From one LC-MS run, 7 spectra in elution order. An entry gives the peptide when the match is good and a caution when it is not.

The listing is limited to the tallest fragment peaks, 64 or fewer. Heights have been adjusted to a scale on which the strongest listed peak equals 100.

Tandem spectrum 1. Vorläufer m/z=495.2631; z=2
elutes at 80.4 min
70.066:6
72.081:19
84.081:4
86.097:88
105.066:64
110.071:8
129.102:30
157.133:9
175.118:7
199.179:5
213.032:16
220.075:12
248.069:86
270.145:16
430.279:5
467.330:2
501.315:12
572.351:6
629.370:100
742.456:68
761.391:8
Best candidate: SC(cam)IGAAIAAR
Estimated probability: 99%
PTMs: carbamidomethylation on C2 | Molecular formula: C40H72N14O13S | Bond coverage: 6 of 9 | Residues whose order the peaks leave open: S1-C2, I7-A9
Ions assigned:
175.12 y1
430.28 y4
501.32 y5
572.35 y6
629.37 y7
742.46 y8
248.07 b2
220.08 a2
86.10 Imm-L/I

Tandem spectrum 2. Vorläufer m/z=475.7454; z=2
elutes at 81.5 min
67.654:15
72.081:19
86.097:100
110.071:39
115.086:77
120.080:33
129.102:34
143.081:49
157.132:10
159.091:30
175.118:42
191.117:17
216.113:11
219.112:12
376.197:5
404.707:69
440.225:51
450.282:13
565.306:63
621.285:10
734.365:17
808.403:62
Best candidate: AAGWDFKR
Estimated probability: 98%
PTMs: none | Molecular formula: C44H63N13O11 | Bond coverage: 6 of 7 | Residues whose order the peaks leave open: F6-K7
Ions assigned:
175.12 y1
450.28 y3
565.31 y4
376.20 y5++
808.40 y6
404.71 y6++
440.23 y7++
143.08 b2
734.37 y5-NH3
115.09 a2
120.08 Imm-F
159.09 Imm-W

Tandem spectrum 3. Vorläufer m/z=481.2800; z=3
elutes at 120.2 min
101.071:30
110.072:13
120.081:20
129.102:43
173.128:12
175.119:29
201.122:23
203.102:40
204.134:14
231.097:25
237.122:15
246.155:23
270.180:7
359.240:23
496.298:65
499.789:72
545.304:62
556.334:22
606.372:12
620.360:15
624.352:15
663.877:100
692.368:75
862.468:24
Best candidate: no peptide assigned

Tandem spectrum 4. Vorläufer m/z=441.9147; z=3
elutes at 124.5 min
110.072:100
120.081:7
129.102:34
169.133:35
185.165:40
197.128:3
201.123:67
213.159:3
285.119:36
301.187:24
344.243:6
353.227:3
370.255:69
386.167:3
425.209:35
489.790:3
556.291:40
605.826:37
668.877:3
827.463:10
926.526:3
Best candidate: LVDRVLELTHE
Estimated probability: 80%
Ions assigned:
285.12 y2
386.17 y3
556.29 y9++
605.83 y10++
213.16 b2
185.17 a2
110.07 Imm-H

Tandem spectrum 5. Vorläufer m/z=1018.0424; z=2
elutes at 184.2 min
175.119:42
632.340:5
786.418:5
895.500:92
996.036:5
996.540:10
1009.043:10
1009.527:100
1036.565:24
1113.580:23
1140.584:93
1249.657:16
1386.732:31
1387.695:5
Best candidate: RSVQAMLPAADVFPYTIR
Estimated probability: 60%
Ions assigned:
175.12 y1
895.50 y7
1249.66 y11
786.42 b7
1140.58 b11
1386.73 b13
632.34 y5-NH3
1009.04 precursor-H2O++
1009.53 precursor-NH3++

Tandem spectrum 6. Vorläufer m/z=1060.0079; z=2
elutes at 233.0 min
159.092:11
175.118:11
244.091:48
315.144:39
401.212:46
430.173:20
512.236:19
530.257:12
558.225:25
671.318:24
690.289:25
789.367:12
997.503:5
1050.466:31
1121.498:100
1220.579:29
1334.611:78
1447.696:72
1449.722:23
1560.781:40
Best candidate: DQWQILNVANFVC(cam)EPER at M+1
Estimated probability: 90%
PTMs: carbamidomethylation on C13 | Molecular formula: C93H140N26O29S | Bond coverage: 13 of 16 | Residues whose order the peaks leave open: D1-Q2, N10-F11, P15-E16
Ions assigned:
175.12 y1
401.21 y3
530.26 y4
690.29 y5
789.37 y6
1050.47 y8
1121.50 y9
1220.58 y10
1334.61 y11
1447.70 y12
1560.78 y13
244.09 b2
430.17 b3
558.23 b4
671.32 b5
997.50 b8
512.24 y4-H2O
315.14 internal QW
159.09 Imm-W

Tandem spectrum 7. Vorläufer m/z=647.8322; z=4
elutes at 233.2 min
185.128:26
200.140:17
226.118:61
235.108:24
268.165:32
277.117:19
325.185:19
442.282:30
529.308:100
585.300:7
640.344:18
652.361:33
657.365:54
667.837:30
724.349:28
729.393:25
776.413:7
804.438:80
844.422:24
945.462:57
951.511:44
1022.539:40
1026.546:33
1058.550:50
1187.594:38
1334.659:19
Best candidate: not identified

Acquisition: In terms of species, the sample is from Pseudomonas putida KT2440. The study asks how loss of the tRNA pseudouridine synthases TruA or RluA changes the proteome of Pseudomonas putida, in relation to an elevated mutation frequency. Wild-type, truA deletion and rluA deletion strains were grown in three independent cultures each to mid-log phase and compared by label-free whole-cell proteomics. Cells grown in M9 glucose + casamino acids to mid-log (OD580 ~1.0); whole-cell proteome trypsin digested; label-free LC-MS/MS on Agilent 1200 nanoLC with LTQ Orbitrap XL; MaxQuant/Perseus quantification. Experimental condition: strain: PaW85 (KT2440 isogenic); material: whole cells; genotype: rluA deletion; medium: M9 glucose + casamino acids; time: mid-log phase. The digest was prepared with trypsin. MS instrument: LTQ Orbitrap XL.